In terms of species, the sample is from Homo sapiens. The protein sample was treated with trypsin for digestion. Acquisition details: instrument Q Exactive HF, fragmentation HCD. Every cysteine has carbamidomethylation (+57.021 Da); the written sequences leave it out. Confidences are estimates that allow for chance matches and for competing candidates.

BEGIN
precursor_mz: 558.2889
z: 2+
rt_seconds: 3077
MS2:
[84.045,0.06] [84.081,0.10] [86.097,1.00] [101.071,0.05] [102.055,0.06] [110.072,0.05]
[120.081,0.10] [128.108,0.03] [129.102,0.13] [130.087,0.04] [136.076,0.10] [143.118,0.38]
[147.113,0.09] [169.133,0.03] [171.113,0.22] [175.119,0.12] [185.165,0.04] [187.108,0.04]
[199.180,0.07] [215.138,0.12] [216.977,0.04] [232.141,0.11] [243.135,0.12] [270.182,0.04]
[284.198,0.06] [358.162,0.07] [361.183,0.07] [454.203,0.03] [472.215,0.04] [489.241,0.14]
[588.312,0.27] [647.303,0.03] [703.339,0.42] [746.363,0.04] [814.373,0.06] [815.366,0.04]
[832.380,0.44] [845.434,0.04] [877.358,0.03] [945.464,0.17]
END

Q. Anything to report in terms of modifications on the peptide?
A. Negative.

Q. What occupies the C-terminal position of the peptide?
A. Arginine, written R.

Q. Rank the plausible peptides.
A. GLLEDVQEGR (confident)

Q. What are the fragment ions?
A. 175.119 = y1 | 232.141 = y2 | 361.183 = y3 | 489.241 = y4 | 588.312 = y5 | 703.339 = y6 | 832.380 = y7 | 945.464 = y8 | 171.113 = b2 | 284.198 = b3 | 472.215 = y4-NH3 | 814.373 = y7-H2O | 143.118 = a2 | 215.138 = LE-CO internal | 243.135 = LE internal | 358.162 = LED internal | 84.045 = imm E-H2O | 86.097 = imm L/I | 101.071 = imm Q | 102.055 = imm E